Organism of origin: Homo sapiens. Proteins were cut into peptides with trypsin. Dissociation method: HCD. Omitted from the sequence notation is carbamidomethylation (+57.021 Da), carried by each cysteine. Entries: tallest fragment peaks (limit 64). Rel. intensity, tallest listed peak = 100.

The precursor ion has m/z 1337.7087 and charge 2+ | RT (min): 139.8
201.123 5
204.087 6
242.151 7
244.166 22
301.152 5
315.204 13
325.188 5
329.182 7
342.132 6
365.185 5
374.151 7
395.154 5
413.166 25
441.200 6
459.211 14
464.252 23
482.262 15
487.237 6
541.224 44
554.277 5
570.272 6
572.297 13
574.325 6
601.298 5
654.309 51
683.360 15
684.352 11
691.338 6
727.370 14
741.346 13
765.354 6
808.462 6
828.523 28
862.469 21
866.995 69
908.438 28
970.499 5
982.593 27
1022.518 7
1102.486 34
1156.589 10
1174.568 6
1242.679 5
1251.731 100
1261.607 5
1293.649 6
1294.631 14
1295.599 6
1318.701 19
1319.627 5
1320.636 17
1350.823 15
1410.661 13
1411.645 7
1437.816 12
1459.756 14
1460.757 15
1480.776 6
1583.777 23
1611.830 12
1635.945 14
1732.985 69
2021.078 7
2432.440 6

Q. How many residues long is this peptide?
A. It contains 27 residues.

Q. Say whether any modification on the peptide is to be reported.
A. Yes, the peptide carries cyclisation to pyroglutamate on the N-terminus.

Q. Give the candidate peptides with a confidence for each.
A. {"[-17.0265]-QETAQISSNPPTSVPTAPALSSVIAPK": "99%"}

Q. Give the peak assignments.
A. 1251.731 is y13, 1732.985 is y18, 866.995 is y18++, 654.309 is b6, 541.224 is b5, 982.593 is y10, 413.166 is b4, 244.166 is y2, 482.262 is int. PPTSV, 1635.945 is y17, 741.346 is b7, 315.204 is y3, 1437.816 is y15, 329.182 is int. QIS, 2021.078 is y21, 242.151 is int. QI, 342.132 is b3, 301.152 is int. TAQ, 395.154 is b4-H2O, 201.123 is int. IS